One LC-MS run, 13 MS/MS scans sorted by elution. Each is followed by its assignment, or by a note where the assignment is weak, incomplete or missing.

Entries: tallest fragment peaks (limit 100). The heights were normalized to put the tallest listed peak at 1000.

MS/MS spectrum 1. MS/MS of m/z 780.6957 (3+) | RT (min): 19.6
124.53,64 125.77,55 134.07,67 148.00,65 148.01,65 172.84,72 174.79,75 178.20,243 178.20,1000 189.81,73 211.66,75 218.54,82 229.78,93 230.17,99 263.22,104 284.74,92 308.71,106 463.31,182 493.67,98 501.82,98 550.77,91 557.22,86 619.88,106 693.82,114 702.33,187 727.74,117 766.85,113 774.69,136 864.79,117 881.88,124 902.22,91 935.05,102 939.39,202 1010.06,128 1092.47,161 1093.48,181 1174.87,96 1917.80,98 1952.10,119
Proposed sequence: RK(+229.16)EEEEEEDEDDDSK(+229.16)
Estimated confidence: very likely
Competing matches: n/a
Peak assignments:
230.17: cleaved tag
463.31: y2
693.82: b9-NH3++
702.33: b9++
766.85: b10++
774.69: prec-H2O+++
881.88: b12++
939.39: b13++

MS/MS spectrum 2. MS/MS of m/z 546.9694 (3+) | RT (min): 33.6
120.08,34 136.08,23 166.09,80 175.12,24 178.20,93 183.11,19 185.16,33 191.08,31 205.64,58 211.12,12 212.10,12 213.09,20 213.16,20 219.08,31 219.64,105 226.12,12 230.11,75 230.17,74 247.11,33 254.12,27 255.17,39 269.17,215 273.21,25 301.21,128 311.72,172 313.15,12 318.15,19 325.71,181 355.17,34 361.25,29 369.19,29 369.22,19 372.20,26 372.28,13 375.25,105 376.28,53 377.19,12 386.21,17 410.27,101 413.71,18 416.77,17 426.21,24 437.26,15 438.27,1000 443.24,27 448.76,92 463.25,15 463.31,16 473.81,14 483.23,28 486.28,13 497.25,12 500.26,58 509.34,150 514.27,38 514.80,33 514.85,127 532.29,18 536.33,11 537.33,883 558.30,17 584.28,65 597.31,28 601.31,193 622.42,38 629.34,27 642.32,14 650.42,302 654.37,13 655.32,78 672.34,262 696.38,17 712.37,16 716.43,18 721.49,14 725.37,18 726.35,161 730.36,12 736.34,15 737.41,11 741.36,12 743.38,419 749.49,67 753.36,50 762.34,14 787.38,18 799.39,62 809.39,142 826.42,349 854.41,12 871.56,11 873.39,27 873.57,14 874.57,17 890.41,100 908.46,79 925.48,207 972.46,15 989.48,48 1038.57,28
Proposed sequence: (+229.16)-AHVIVM(+15.99)AATNRPN
Estimated confidence: near certain
Competing matches: n/a
Peak assignments:
185.16: int VI-CO
191.08: int M(+15.99)A-CO
212.10: y2-H2O
213.09: y2-NH3
213.16: int VI
219.08: int M(+15.99)A
219.64: b2++
230.11: y2
230.17: cleaved tag
247.11: int VM(+15.99)
269.17: b3++
273.21: a1
301.21: b1
318.15: int VM(+15.99)A
325.71: b4++
369.19: y3-NH3
372.20: int TNR
375.25: b5++
386.21: y3
410.27: a2
438.27: b2
443.24: int ATNR
448.76: b6++
483.23: y4-NH3
500.26: y4
509.34: a3
537.33: b3
584.28: y5-NH3
601.31: y5
622.42: a4
650.42: b4
655.32: y6-NH3
672.34: y6
721.49: a5
725.37: y7-H2O
726.35: y7-NH3
743.38: y7
749.49: b5
826.42: y8-CH4SO
873.39: y8-NH3
890.41: y8
925.48: y9-CH4SO
972.46: y9-NH3
989.48: y9
1038.57: y10-CH4SO

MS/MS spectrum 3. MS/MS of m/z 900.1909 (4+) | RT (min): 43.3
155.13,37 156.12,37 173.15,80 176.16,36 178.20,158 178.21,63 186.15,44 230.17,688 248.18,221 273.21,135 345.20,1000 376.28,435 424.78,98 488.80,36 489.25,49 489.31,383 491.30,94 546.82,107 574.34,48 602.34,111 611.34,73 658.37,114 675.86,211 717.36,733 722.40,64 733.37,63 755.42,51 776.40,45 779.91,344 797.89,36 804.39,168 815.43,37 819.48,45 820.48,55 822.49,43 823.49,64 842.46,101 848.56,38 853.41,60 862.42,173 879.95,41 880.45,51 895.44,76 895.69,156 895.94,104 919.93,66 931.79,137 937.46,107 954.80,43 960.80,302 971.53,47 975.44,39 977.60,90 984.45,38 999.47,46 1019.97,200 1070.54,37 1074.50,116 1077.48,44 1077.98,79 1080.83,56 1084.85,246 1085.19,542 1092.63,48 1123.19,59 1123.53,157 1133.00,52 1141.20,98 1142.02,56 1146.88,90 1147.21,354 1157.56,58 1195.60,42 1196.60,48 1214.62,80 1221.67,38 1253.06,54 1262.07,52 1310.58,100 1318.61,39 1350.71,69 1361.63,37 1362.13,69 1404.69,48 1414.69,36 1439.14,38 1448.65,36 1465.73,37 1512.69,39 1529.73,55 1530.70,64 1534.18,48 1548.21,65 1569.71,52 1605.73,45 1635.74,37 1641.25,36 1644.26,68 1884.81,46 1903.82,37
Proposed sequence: (+229.16)-N(+0.98)GSLDSPGK(+229.16)QDAEDEEDEEDEK(+229.16)DK(+229.16) as its M+1 isotope
Estimated confidence: very likely
Competing matches: n/a
Peak assignments:
230.17: cleaved tag
345.20: b1
376.28: y1
424.78: y3++
489.25: b3
489.31: y4++
491.30: y2
546.82: y5++
574.34: a4
602.34: b4
611.34: y6++
658.37: b9++
675.86: y7++
717.36: b5
722.40: b10++
733.37: y8++
755.42: int PGK(+229.16)QD
776.40: a6
779.91: b11++
797.89: y9++
804.39: b6
815.43: b12++
848.56: y3
853.41: y10-H2O++
862.42: y10++
879.95: b13++
880.45: b13++ iso1
895.44: prec-H2O++++
895.69: prec-NH3++++
895.94: prec-NH3++++ iso1
919.93: y11++
931.79: y18+++
937.46: b14++
960.80: y19+++
975.44: y12-H2O++
977.60: y4
984.45: y12++
1019.97: y13++
1074.50: b23+++
1077.48: y14++
1077.98: y14++ iso1
1084.85: y23+++
1085.19: y23+++ iso1
1092.63: y5
1133.00: y15-NH3++
1221.67: y6
1253.06: b19++
1310.58: b20++
1350.71: y7
1465.73: y8

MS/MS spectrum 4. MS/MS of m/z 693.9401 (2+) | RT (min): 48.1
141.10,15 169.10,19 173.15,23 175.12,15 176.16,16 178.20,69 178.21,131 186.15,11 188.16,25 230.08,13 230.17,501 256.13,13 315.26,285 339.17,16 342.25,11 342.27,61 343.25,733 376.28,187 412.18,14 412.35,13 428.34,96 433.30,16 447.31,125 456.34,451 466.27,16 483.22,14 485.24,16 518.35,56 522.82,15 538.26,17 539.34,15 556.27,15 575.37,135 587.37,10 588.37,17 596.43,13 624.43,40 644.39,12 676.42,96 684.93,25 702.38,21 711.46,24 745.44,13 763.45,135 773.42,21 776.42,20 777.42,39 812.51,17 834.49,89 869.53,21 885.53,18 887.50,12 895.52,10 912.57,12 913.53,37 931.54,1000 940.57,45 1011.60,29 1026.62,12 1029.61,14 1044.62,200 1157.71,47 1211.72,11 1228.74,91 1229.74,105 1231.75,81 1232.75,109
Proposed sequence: (+229.16)-IIPASTGAAK(+229.16)
Estimated confidence: near certain
Competing matches: n/a
Peak assignments:
141.10: int PA-CO
169.10: int PA
230.17: cleaved tag
256.13: int PAS
315.26: a1
343.25: b1
376.28: y1
428.34: a2
447.31: y2
456.34: b2
466.27: y8++
485.24: int PASTGA
518.35: y3
522.82: y9++
575.37: y4
596.43: a4
624.43: b4
676.42: y5
684.93: prec-H2O++
711.46: b5
745.44: y6-H2O
763.45: y6
812.51: b6
834.49: y7
869.53: b7
912.57: a8
913.53: y8-H2O
931.54: y8
940.57: b8
1011.60: b9
1026.62: y9-H2O
1044.62: y9

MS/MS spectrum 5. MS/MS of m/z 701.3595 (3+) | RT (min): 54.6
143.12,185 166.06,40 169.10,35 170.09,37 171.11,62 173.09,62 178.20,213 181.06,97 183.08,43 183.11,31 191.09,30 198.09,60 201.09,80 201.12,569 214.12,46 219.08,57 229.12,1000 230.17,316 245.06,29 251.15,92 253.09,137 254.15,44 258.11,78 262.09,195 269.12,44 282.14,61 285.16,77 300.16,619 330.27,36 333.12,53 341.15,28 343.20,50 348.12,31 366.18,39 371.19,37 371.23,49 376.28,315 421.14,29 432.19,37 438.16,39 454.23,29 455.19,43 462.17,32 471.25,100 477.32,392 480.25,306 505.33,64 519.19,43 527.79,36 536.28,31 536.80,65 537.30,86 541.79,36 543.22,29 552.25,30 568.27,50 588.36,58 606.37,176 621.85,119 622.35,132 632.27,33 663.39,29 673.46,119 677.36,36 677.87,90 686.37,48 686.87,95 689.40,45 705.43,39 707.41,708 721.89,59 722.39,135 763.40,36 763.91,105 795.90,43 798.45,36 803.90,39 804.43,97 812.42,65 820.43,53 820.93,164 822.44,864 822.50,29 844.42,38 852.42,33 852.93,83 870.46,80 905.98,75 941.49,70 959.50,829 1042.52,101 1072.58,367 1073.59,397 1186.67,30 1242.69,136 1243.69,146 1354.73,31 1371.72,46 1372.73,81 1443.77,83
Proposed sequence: VEAVNM(+15.99)AEGIIHDTETK(+229.16)
Estimated confidence: near certain
Competing matches: n/a
Peak assignments:
143.12: int AV-CO
171.11: int AV
173.09: int EA-CO
183.08: int EA-H2O
191.09: int M(+15.99)A-CO
201.09: int EA
201.12: a2
214.12: int VN
219.08: int M(+15.99)A
229.12: b2
230.17: cleaved tag
251.15: int IH
253.09: int HD
258.11: int AEG
262.09: int NM(+15.99)
282.14: b3-H2O
285.16: int AVN
300.16: b3
333.12: int NM(+15.99)A
348.12: int M(+15.99)AE
366.18: int IHD
371.19: int AEGI
376.28: y1
432.19: int AVNM(+15.99)
462.17: int NM(+15.99)AE
471.25: y6-H2O++
477.32: y2
480.25: y6++
527.79: y7-H2O++
536.80: y7++
537.30: y7++ iso1
588.36: y3-H2O
606.37: y3
621.85: y9++
622.35: y9++ iso1
677.36: y10-H2O++
686.37: y10++
689.40: y4-H2O
707.41: y4
721.89: y11++
804.43: y5-H2O
820.43: y13-CH4SO++
822.44: y5
852.42: y13++
941.49: y6-H2O
959.50: y6
1072.58: y7
1073.59: y7 iso1
1242.69: y9
1243.69: y9 iso1
1371.72: y10

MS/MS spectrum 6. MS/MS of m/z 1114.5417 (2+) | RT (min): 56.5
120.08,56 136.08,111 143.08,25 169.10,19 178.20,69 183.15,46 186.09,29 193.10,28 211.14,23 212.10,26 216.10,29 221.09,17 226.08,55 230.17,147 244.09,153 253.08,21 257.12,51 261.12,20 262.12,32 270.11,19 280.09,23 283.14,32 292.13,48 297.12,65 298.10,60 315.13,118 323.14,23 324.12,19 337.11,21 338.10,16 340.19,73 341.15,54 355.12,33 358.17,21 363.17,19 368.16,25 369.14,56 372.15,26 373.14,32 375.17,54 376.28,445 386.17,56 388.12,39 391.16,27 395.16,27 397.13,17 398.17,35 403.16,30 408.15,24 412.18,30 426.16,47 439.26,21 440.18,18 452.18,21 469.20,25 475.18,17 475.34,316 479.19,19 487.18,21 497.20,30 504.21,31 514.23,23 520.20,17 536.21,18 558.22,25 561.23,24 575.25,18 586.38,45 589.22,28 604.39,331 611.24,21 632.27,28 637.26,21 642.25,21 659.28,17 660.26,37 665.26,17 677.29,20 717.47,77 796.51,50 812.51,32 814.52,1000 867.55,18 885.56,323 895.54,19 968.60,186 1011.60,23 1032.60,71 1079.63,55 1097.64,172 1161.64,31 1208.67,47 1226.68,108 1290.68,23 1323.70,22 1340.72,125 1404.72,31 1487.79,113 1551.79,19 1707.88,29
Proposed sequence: AANEAGYFNEEM(+15.99)APIEVK(+229.16)
Estimated confidence: near certain
Competing matches: n/a
Peak assignments:
120.08: imm. F
136.08: imm. Y
143.08: b2
169.10: int AP
183.15: int PI-CO
186.09: int AN
193.10: int GY-CO
211.14: int PI
216.10: int NE-CO
221.09: int GY
226.08: int NE-H2O
230.17: cleaved tag
244.09: int NE
257.12: b3
262.12: int FN
292.13: int AGY
297.12: int ANE-H2O
315.13: int ANE
340.19: int PIE
355.12: int NEE-H2O
358.17: a4
368.16: b4-H2O
369.14: b4-NH3
372.15: int NEAG
373.14: int NEE
376.28: y1
386.17: b4
391.16: int FNE
439.26: int PIEV
440.18: b5-NH3
475.34: y2
497.20: b6-NH3
514.23: b6
520.20: int FNEE
586.38: y3-H2O
604.39: y3
659.28: b7-H2O
660.26: b7-NH3
677.29: b7
717.47: y4
796.51: y5-H2O
814.52: y5
867.55: y6-H2O
885.56: y6
968.60: y7-CH4SO
1032.60: y7
1097.64: y8-CH4SO
1161.64: y8
1226.68: y9-CH4SO
1290.68: y9
1340.72: y10-CH4SO
1404.72: y10
1487.79: y11-CH4SO
1551.79: y11
1707.88: y13-CH4SO

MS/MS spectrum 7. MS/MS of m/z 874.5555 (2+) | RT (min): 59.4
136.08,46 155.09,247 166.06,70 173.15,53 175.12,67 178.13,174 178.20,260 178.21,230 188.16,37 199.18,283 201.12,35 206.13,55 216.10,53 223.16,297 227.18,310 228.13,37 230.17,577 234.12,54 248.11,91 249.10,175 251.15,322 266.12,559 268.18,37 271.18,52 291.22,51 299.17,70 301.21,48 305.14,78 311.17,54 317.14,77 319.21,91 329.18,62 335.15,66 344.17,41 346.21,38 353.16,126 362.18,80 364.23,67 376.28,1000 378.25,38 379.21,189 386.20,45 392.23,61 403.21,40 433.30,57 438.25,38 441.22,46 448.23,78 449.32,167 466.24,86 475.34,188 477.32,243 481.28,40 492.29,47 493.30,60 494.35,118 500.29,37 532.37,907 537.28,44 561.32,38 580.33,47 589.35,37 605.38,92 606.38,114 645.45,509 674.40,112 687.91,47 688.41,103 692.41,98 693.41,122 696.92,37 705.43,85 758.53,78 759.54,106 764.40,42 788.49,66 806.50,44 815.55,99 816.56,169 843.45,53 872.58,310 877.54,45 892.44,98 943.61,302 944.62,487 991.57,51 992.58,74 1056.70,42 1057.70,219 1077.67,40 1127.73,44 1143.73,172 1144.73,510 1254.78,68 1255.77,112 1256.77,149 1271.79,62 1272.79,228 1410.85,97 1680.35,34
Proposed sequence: LLIHQSLAGGIIGVK(+229.16)
Estimated confidence: near certain
Competing matches: n/a
Peak assignments:
199.18: a2
227.18: b2
228.13: int GGI
230.17: cleaved tag
299.17: int LAGG
311.17: int QSL-H2O
329.18: int QSL
335.15: int HQS-H2O
353.16: int HQS
364.23: int LIH
376.28: y1
379.21: int IHQ
449.32: a4
466.24: int IHQS
475.34: y2
477.32: b4
492.29: int LIHQ
532.37: y3
605.38: b5
645.45: y4
674.40: b6-H2O
692.41: b6
758.53: y5
815.55: y6
872.58: y7
943.61: y8
1056.70: y9
1143.73: y10
1271.79: y11

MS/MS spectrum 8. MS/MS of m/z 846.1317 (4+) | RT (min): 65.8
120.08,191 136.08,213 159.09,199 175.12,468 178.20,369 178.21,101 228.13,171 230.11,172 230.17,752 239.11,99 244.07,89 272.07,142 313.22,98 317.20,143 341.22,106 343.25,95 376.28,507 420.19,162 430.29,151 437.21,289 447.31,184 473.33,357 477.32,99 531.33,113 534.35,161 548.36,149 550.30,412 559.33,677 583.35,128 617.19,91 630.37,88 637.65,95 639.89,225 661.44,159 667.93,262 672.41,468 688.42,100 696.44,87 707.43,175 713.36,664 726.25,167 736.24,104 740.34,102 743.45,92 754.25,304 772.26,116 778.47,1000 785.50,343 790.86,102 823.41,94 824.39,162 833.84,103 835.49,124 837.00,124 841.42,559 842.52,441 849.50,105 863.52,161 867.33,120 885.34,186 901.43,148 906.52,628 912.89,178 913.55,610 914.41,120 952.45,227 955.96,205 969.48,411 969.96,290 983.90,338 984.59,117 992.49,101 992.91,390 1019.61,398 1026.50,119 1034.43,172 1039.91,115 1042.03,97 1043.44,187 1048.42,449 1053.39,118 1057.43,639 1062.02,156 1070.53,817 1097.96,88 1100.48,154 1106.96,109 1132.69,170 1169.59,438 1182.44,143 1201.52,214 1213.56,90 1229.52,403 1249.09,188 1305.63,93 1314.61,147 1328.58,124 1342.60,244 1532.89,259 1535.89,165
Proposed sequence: EC(+57.02)EDTHLGEEVDRNWNEVVTQQYLFDR
Estimated confidence: very likely
Competing matches: n/a
Peak assignments:
120.08: imm. F
136.08: imm. Y
159.09: imm. W
175.12: y1
272.07: b2-H2O
420.19: y3-NH3
437.21: y3
550.30: y4
617.19: b5-H2O
713.36: y5
754.25: b6-H2O
772.26: b6
823.41: y6-H2O
824.39: y6-NH3
833.84: b14-H2O++
841.42: y6
867.33: b7-H2O
885.34: b7
952.45: y7-NH3
969.48: y7
983.90: b16-H2O++
992.91: b16++
1048.42: b17-H2O++
1053.39: b9-H2O
1057.43: b17++
1070.53: y8
1097.96: b18-H2O++
1106.96: b18++
1169.59: y9
1182.44: b10-H2O
1249.09: y20++
1305.63: y21++

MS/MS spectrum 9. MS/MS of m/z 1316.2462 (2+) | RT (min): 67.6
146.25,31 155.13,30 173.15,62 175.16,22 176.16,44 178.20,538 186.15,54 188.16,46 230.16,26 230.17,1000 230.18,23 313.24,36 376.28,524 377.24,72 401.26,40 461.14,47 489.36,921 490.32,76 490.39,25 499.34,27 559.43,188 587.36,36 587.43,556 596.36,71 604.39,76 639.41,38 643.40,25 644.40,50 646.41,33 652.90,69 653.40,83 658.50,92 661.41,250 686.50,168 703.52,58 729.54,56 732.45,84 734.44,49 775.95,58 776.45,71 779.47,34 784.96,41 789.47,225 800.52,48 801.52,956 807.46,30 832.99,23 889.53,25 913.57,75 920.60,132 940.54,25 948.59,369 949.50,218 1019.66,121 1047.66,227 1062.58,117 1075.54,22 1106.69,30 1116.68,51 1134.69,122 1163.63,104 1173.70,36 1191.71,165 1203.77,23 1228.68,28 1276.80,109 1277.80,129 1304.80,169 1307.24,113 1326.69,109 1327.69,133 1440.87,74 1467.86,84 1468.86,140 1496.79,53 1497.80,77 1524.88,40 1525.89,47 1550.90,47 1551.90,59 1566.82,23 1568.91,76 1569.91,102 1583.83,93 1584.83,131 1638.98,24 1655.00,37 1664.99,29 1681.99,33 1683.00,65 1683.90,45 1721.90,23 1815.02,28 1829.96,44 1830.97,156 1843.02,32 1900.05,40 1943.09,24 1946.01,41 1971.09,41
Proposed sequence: (+229.16)-K(+229.16)VDFVSGLYTLC(+57.02)GAGDIK(+229.16) as its M+1 isotope
Estimated confidence: near certain
Competing matches: n/a
Peak assignments:
230.17: cleaved tag
376.28: y1
489.36: y2
559.43: a1
587.36: y3-NH3
587.43: b1
604.39: y3
643.40: y4-H2O
644.40: y4-H2O iso1
658.50: a2
661.41: y4
686.50: b2
732.45: y5
734.44: b9++
775.95: b10-H2O++
776.45: b10-H2O++ iso1
784.96: b10++
789.47: y6
801.52: b3
832.99: b11-NH3++
920.60: a4
948.59: b4
949.50: y7
1019.66: a5
1047.66: b5
1062.58: y8
1106.69: a6
1116.68: b6-H2O
1134.69: b6
1163.63: y9
1173.70: b7-H2O
1191.71: b7
1276.80: a8
1277.80: a8 iso1
1304.80: b8
1307.24: prec-NH3++
1326.69: y10
1327.69: y10 iso1
1467.86: b9
1468.86: b9 iso1
1496.79: y12
1497.80: y12 iso1
1550.90: b10-H2O
1551.90: b10-H2O iso1
1568.91: b10
1569.91: b10 iso1
1583.83: y13
1584.83: y13 iso1
1681.99: b11
1683.00: b11 iso1
1829.96: y15
1830.97: y15 iso1

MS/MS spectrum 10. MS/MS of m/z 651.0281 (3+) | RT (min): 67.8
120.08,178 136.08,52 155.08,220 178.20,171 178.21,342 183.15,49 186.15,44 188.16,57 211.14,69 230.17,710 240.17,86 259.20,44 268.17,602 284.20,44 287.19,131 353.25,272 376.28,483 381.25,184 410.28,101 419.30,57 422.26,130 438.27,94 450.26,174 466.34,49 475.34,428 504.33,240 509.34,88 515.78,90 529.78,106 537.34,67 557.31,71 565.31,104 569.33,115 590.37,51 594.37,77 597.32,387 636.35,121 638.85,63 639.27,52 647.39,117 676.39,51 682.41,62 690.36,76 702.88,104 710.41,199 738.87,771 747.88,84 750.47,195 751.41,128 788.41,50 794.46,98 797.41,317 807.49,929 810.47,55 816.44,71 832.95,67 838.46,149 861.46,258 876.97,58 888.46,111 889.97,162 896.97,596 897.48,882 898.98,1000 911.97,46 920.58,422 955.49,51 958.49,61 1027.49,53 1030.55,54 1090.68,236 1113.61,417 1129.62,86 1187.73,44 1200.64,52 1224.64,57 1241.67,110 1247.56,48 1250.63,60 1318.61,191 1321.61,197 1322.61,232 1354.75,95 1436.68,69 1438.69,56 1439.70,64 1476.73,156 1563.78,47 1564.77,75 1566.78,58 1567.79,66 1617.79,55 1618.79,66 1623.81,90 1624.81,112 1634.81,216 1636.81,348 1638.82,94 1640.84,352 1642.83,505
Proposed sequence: unknown

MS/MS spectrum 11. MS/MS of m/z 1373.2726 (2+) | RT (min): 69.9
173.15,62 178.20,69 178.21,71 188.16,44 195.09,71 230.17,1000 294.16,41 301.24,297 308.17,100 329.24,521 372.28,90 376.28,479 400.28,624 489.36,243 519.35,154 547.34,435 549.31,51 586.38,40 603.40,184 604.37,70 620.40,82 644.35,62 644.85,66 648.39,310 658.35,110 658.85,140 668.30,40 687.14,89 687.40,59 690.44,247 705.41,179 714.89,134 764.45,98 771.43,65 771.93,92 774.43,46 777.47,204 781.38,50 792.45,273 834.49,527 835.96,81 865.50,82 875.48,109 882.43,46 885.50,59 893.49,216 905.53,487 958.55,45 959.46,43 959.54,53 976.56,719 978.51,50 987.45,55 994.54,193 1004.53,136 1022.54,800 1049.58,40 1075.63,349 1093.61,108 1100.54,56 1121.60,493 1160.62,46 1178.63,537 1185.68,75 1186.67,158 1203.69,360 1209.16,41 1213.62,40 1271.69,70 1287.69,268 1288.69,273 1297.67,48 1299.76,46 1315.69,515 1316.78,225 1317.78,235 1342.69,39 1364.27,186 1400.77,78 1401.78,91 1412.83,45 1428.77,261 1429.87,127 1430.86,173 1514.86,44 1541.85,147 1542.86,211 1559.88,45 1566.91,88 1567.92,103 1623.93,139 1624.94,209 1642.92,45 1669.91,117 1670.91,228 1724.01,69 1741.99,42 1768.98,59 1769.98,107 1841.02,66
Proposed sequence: (+229.16)-VAFTGSTEVGHLIQVAAGSSNLK(+229.16) as its M+1 isotope
Estimated confidence: near certain
Competing matches: n/a
Peak assignments:
195.09: int GH
230.17: cleaved tag
294.16: int VGH
301.24: a1
308.17: int GHL
329.24: b1
372.28: a2
376.28: y1
400.28: b2
489.36: y2
519.35: a3
547.34: b3
586.38: y3-NH3
603.40: y3
620.40: a4
648.39: b4
658.35: b11++
658.85: b11++ iso1
690.44: y4
705.41: b5
714.89: b12++
764.45: a6
771.43: b13++
771.93: b13++ iso1
774.43: b6-H2O
777.47: y5
792.45: b6
834.49: y6
865.50: a7
875.48: b7-H2O
893.49: b7
905.53: y7
958.55: y8-H2O
959.54: y8-NH3
976.56: y8
994.54: a8
1004.53: b8-H2O
1022.54: b8
1075.63: y9
1093.61: a9
1121.60: b9
1160.62: b10-H2O
1178.63: b10
1185.68: y10-H2O
1186.67: y10-NH3
1203.69: y10
1287.69: a11
1288.69: a11 iso1
1297.67: b11-H2O
1299.76: y11-NH3
1315.69: b11
1316.78: y11
1317.78: y11 iso1
1364.27: prec-NH3++
1400.77: a12
1401.78: a12 iso1
1412.83: y12-NH3
1428.77: b12
1429.87: y12
1430.86: y12 iso1
1541.85: b13
1542.86: b13 iso1
1566.91: y13
1567.92: y13 iso1
1623.93: y14
1624.94: y14 iso1
1669.91: b14
1670.91: b14 iso1
1768.98: b15
1769.98: b15 iso1

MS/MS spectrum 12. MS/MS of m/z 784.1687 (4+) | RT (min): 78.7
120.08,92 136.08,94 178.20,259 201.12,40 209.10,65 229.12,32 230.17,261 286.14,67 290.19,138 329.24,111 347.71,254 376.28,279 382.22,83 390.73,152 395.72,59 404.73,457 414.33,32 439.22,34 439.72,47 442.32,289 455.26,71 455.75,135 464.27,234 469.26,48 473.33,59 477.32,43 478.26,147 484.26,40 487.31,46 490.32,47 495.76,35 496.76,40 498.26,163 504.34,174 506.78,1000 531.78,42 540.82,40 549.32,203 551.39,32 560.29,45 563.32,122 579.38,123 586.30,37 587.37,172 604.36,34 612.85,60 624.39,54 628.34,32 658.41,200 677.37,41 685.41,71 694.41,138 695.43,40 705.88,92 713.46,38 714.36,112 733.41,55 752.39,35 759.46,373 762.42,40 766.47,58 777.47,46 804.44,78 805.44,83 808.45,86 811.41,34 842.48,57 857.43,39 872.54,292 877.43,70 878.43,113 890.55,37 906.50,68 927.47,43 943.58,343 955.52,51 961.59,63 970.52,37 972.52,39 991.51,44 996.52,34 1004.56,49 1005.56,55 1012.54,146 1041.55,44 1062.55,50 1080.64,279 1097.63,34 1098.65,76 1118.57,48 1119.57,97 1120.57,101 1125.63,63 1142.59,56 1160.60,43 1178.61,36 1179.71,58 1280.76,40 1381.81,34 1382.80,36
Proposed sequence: (+229.16)-VIHDNFGIVEGLMTTVHAITAT(+79.97)QK(+229.16)
Estimated confidence: near certain
Competing matches: n/a
Peak assignments:
120.08: imm. F
201.12: int TV
209.10: int HA
229.12: int VE
230.17: cleaved tag
286.14: int VEG
290.19: b3++
329.24: b1
347.71: b4++
376.28: y1
395.72: b5-H2O++
404.73: b5++
414.33: a2
442.32: b2
469.26: b6-H2O++
478.26: b6++
487.31: y2-NH3
498.26: b7-NH3++
504.34: y2
506.78: b7++
540.82: y8-H3PO4++
551.39: a3
563.32: b8++
579.38: b3
587.37: y3-H3PO4
612.85: b9++
658.41: y4-H3PO4
677.37: b10++
694.41: b4
705.88: b11++
759.46: y5-H3PO4
762.42: b12++
808.45: b5
857.43: y5
872.54: y6-H3PO4
906.50: y15-H3PO4++
943.58: y7-H3PO4
955.52: b6
970.52: y6
996.52: y16-NH3++
1012.54: b7
1041.55: y7
1080.64: y8-H3PO4
1097.63: a8
1125.63: b8
1160.60: y8-H2O
1178.61: y8
1179.71: y9-H3PO4
1280.76: y10-H3PO4
1381.81: y11-H3PO4
1382.80: y11-H3PO4 iso1

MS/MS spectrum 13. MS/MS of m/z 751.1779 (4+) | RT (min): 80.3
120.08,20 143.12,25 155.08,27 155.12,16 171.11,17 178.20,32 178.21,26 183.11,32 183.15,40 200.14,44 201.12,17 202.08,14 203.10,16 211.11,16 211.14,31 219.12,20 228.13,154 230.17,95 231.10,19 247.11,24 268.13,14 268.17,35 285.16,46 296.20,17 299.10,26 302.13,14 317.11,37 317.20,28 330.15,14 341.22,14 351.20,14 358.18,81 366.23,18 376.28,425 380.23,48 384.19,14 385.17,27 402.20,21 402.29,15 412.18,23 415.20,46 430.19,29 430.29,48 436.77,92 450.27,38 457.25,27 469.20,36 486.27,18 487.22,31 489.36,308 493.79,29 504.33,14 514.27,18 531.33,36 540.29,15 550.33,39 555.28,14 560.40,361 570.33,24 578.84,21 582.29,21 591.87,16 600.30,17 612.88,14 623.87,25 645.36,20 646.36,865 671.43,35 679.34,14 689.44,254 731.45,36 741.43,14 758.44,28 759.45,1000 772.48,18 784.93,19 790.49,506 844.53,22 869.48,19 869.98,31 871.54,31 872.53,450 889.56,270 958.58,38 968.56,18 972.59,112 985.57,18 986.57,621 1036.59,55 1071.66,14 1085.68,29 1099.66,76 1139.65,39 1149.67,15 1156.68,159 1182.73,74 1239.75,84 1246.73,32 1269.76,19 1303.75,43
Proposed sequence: (+229.16)-SITDIINIGIGGSDLGPLM(+15.99)VTEALK(+229.16)
Estimated confidence: near certain
Competing matches: n/a
Peak assignments:
143.12: int IG-CO
155.08: int GP
171.11: int IG
183.11: int VT-H2O
183.15: int PL-CO
200.14: int IN-CO
201.12: int VT
202.08: int GGS
203.10: int TE-CO
211.14: int PL
219.12: int M(+15.99)V-CO
228.13: int IN
230.17: cleaved tag
231.10: int TE
247.11: int M(+15.99)V
268.17: int LGP
285.16: int NIG
302.13: int TEA
317.11: int GGSD
317.20: b1
341.22: int IIN
358.18: int PLM(+15.99)
376.28: y1
402.29: a2
415.20: int GPLM(+15.99)
430.29: b2
436.77: y6-NH3++
457.25: int PLM(+15.99)V
489.36: y2
531.33: b3
560.40: y3
591.87: y9-CH4SO++
623.87: y9++
646.36: b4
671.43: y4-H2O
689.44: y4
731.45: a5
741.43: b5-H2O
759.45: b5
772.48: y5-H2O
790.49: y5
844.53: a6
871.54: y6-H2O
872.53: b6
889.56: y6
958.58: a7
968.56: b7-H2O
972.59: y7-CH4SO
986.57: b7
1036.59: y7
1071.66: a8
1085.68: y8-CH4SO
1099.66: b8
1139.65: b9-NH3
1149.67: y8
1156.68: b9
1182.73: y9-CH4SO
1239.75: y10-CH4SO
1246.73: y9
1269.76: b10
1303.75: y10

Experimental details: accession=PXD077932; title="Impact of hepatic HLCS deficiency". Taxonomy: Mus musculus. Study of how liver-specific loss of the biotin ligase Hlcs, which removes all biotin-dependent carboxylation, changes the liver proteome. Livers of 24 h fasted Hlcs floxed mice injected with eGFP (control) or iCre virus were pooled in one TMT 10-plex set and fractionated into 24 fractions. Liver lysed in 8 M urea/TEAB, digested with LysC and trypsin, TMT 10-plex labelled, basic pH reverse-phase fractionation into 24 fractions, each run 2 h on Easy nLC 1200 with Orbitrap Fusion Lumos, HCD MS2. Sample details: run type: fraction series; material: liver; genotype: Hlcs floxed; time: 24 h fasted; tmt mix: eGFP-injected control and iCre-injected Hlcs liver knockout; fraction: 12. Peptides were generated by digestion with trypsin. Which instrument and fragmentation? Orbitrap Fusion Lumos and HCD.